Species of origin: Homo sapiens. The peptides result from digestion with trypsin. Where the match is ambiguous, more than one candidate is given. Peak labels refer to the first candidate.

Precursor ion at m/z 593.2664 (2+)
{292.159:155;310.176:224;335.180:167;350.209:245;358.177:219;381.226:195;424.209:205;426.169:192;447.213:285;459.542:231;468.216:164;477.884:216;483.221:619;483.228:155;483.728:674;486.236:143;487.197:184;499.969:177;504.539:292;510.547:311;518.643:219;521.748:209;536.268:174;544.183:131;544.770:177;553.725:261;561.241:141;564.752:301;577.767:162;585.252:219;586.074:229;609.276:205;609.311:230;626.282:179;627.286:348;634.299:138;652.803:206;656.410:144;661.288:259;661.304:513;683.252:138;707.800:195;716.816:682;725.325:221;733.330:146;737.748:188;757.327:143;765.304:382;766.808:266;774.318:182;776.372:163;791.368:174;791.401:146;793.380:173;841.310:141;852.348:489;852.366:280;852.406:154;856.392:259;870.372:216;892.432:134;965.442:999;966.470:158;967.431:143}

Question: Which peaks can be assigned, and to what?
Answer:
y2 310.176
y6 852.348
y7 965.442
y7(2+) 483.221
y8(2+) 564.752

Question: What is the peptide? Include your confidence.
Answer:
1. GYIY[+79.9663]VEAYK | 90%

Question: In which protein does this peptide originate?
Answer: Transcription elongation factor SPT5 (SUPT5H, O00267), residues 223 to 231.